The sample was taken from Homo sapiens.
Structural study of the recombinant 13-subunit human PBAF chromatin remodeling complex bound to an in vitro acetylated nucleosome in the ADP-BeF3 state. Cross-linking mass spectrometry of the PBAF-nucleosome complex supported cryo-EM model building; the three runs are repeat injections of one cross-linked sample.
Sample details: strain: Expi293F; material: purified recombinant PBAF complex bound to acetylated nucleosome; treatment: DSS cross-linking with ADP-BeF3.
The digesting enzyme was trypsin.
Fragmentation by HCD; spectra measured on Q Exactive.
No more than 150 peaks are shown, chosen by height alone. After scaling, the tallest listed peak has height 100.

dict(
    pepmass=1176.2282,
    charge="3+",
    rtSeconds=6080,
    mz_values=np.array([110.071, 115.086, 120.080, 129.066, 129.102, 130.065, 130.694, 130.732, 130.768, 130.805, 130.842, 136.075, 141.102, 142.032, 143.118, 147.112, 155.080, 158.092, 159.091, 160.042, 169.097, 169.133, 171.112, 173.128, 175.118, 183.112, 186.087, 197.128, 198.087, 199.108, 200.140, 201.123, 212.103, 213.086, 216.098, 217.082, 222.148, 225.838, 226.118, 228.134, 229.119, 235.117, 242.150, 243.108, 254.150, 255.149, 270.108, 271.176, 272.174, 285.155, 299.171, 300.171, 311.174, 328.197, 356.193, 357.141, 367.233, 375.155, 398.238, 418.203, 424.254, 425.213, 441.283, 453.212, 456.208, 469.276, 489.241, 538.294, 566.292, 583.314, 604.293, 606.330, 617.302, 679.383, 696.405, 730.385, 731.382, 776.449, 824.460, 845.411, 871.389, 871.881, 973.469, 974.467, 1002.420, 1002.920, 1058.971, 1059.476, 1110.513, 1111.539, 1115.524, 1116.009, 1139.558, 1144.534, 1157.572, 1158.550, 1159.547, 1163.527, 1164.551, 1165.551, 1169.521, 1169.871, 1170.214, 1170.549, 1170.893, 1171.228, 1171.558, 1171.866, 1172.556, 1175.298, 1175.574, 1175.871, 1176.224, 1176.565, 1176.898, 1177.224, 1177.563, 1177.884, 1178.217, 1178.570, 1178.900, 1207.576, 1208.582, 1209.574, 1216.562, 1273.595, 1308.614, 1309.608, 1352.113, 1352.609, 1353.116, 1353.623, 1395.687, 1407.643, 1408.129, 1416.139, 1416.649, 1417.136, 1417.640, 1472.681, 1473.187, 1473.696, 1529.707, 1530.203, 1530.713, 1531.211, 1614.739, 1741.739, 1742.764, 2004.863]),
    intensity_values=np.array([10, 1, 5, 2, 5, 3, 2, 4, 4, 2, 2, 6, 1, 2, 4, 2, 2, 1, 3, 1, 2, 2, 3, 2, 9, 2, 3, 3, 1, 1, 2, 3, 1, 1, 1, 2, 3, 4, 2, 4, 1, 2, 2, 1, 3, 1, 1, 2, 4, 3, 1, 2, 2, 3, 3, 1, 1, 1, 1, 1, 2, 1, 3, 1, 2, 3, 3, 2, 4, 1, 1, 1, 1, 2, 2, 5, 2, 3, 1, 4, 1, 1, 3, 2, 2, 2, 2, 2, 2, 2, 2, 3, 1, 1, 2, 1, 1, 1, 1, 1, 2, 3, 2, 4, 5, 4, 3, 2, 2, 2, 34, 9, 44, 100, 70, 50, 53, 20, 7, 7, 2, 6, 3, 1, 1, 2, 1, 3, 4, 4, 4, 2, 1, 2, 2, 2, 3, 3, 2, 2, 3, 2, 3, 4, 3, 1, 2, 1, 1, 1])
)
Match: AGGLGLNLQSADTVIIFDSDW(diox)NPHQDLQAQDR
Est. probability: 85%
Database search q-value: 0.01
Protein match: SWI/SNF-related matrix-associated actin-dependent regulator of chromatin subfamily A member 4 (SMARCA4, P51532)
Location: 1158-1189
Protein's organism: Homo sapiens
Neutral mass: 3525.663 Da
Fragment assignments: immonium H = 110.07; immonium F = 120.08; b2+ = 129.07; GL-CO internal = 143.12; a3+ = 158.09; immonium W = 159.09; GL internal = 171.11; TV-CO internal = 173.13; y1+ = 175.12; TV-H2O internal = 183.11; b3+ = 186.09; QS-H2O internal = 198.09; LN-CO internal = 200.14; TV internal = 201.12; NP internal = 212.10; QS internal = 216.10; DT internal = 217.08; LN internal = 228.13; DL internal = 229.12; PH internal = 235.12; LQ internal = 242.15; a4+ = 271.18; GLN internal = 285.16; b4+ = 299.17; a5+ = 328.20; b5+ = 356.19; LGLN internal = 398.24; y3+ = 418.20; a6+ = 441.28; b6+ = 469.28; y4+ = 489.24; b7-NH3+ = 566.29; b7+ = 583.31; y10++ = 604.29; y5+ = 617.30; b8-NH3+ = 679.38; b8+ = 696.41; y6+ = 730.39; b9+ = 824.46; y7+ = 845.41; y14++ = 871.39; y8+ = 973.47; y8+ iso1 = 974.47; y16++ = 1002.42; y16++ iso1 = 1002.92; y17++ = 1058.97; y17++ iso1 = 1059.48; y9+ = 1110.51; y18++ = 1115.52; parent+++ = 1176.22; parent+++ iso1 = 1176.57; parent+++ iso2 = 1176.90; parent+++ iso3 = 1177.22; y10+ = 1207.58; y10+ iso1 = 1208.58; y22++ = 1308.61; y23++ = 1352.11; y23++ iso1 = 1352.61; y23++ iso2 = 1353.12; y23++ iso3 = 1353.62; y24-NH3++ = 1407.64; y24++ = 1416.14; y24++ iso1 = 1416.65; y25++ = 1472.68; y25++ iso1 = 1473.19; y25++ iso2 = 1473.70; y26++ = 1529.71; y26++ iso1 = 1530.20; y26++ iso2 = 1530.71; y26++ iso3 = 1531.21; y28++ = 1614.74; y14+ = 1741.74